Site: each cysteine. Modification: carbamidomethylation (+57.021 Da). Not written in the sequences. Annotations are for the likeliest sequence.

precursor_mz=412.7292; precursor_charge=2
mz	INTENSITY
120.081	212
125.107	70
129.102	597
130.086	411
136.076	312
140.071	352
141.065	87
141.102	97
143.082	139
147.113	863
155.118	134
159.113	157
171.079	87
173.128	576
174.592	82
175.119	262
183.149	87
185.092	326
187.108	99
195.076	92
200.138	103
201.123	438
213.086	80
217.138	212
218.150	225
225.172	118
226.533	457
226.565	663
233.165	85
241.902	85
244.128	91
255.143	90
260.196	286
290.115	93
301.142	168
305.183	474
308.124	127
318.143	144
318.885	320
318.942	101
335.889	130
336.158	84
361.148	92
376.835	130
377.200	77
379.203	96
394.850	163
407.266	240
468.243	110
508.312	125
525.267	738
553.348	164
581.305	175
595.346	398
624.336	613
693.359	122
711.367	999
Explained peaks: y1 (147.11) | y2 (218.15) | y3 (305.18) | y4 (468.24) | y5 (525.27) | y6 (624.34) | y7 (711.37) | b2 (201.12) | y1-H2O (129.10) | y1-NH3 (130.09) | y2-H2O (200.14) | y7-H2O (693.36) | a2 (173.13) | SV-CO internal (159.11) | SV internal (187.11) | SVG internal (244.13) | GYS-H2O internal (290.12) | GYS internal (308.12) | Y immonium (136.08)
Match: LSVGYSAK
How sure: very high
Calculated mass: 823.4440 Da
Precursor mass error: -0.1 ppm
Share of listed intensity explained: 52%
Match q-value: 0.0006
Precursor neutral mass: 823.444 Da
Residues the ladder does not order: none

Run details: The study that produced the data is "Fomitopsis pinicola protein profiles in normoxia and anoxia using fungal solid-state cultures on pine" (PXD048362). Sample organism: Fomitopsis pinicola. The sample was digested using trypsin. The experiment used Orbitrap Exploris 480 as its mass spectrometer.